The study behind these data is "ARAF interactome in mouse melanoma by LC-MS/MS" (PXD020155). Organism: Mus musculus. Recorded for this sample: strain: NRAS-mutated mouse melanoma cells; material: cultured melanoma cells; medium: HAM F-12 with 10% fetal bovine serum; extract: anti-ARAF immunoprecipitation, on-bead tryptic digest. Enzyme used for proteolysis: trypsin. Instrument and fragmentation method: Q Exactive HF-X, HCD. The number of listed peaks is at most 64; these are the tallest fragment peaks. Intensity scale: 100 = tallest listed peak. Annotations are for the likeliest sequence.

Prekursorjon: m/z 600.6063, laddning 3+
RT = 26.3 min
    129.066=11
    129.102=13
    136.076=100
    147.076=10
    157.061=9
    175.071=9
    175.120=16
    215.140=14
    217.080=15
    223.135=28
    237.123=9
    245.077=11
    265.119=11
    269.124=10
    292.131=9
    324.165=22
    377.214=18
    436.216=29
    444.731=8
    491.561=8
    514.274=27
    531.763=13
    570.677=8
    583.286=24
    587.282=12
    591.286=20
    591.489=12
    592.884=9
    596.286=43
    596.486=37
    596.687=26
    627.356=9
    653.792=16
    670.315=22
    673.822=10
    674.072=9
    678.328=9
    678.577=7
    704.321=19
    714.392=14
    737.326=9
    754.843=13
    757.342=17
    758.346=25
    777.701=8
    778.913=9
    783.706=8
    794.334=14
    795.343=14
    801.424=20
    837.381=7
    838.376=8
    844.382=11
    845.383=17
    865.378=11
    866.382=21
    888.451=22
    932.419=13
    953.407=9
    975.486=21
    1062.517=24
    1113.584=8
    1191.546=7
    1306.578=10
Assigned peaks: 175.120 -> y1 +R | 377.214 -> y3 +TT | 514.274 -> y4 +H | 627.356 -> y5 +L | 714.392 -> y6 +S | 801.424 -> y7 +S | 888.451 -> y8 +S | 444.731 -> y8^2 | 975.486 -> y9 +S | 1062.517 -> y10 +S | 531.763 -> y10^2 | 1191.546 -> y11 +E | 596.286 -> y11^2 | 1306.578 -> y12 +D | 653.792 -> y12^2 | 704.321 -> y13^2 +T | 754.843 -> y14^2 +T | 129.066 -> b2 +AG | 292.131 -> b3 +Y | 436.216 -> y8-17^2 | 587.282 -> y11-18^2 | 147.076 -> int. SS-28 | 157.061 -> int. SS-18 | 175.071 -> int. SS | 217.080 -> int. TD | 237.123 -> int. YT-28 | 245.077 -> int. DE | 265.119 -> int. YT | 136.076 -> imm Y
Candidate sequences: {"AGYTTDESSSSSLHTTR": "99%"}
Mods: none
Monoisotopic mass: 1798.7969 Da
Intensity explained: 52%
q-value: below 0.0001
Measured neutral mass: 1798.797 Da